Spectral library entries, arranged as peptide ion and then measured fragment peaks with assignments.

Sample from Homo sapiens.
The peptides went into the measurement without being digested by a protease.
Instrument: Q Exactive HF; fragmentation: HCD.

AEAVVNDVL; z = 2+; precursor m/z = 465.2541
68.797 / 23
70.066 / 26
72.079 / 36
72.082 / 999 [immonium V]
75.408 / 24
84.046 / 87 [immonium E-H2O]
84.082 / 26
86.098 / 731 [immonium L/I]
88.040 / 78 [immonium D]
102.056 / 208 [immonium E]
129.103 / 48
132.103 / 484 [y1]
141.067 / 80
141.397 / 30
143.119 / 49 [int AV-CO]
155.083 / 31
157.135 / 43
158.070 / 49
159.078 / 112
163.136 / 29
171.114 / 51 [int AV]
173.094 / 95 [a2]
173.130 / 32
177.066 / 34
182.764 / 26
187.073 / 70
187.109 / 27 [int DV-CO]
198.987 / 27
201.088 / 147 [b2]
215.105 / 28 [int DV]
229.314 / 32
230.079 / 63 [int ND]
242.298 / 25
263.213 / 30
272.126 / 212 [b3]
279.171 / 29
302.352 / 118
312.120 / 55
321.117 / 50
329.148 / 89 [int VND]
343.200 / 79 [a4]
356.636 / 47
360.032 / 52
361.028 / 52
362.029 / 74
371.196 / 128 [b4]
392.283 / 32
398.962 / 31
399.636 / 41
428.216 / 41 [int VVND]
432.088 / 66
470.265 / 43 [b5]
472.800 / 32
530.941 / 32
539.726 / 27
639.211 / 35
677.732 / 34
699.335 / 29 [b7]
Estimated confidence: 99%